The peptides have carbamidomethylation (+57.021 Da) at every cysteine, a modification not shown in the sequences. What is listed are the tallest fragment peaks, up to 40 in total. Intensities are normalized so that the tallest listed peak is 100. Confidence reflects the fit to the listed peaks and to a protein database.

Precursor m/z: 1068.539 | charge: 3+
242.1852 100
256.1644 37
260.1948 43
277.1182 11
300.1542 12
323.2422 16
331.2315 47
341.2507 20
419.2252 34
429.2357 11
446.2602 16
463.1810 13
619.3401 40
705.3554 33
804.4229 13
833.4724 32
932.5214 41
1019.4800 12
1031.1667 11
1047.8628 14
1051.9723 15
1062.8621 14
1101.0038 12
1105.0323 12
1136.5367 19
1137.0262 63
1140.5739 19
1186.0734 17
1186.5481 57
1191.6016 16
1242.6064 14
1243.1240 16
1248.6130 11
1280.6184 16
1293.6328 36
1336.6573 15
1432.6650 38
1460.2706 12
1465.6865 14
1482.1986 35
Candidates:
* LKVYDTIVAVDDQLM[+15.9949]EDVAHQVCVDALK	90%
Modified residues: oxidation on M15
Calculated mass: 3202.5890 Da
Fragment ions: [(242.19, "b2+"), (331.23, "y3+"), (260.19, "y2+"), (619.34, "b5+"), (705.36, "y6+"), (833.47, "b7+"), (341.25, "b3+"), (1140.57, "y10+"), (1136.54, "y20++"), (446.26, "y4+"), (323.24, "b3-H2O+"), (1336.66, "y12-H2O+"), (1062.86, "precursor-NH3+++"), (1465.69, "y13-H2O+"), (1242.61, "y22++"), (804.42, "y7+"), (300.15, "internal DAL"), (1101.00, "y19++"), (429.24, "y4-NH3+")]

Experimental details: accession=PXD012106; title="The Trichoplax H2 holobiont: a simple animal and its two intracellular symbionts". organism=Trichoplax sp. H2. Conditions of this sample: material: whole animals. Digestion of the proteins employed trypsin. Mass spectrometer: Q Exactive. Fragmentation method: HCD.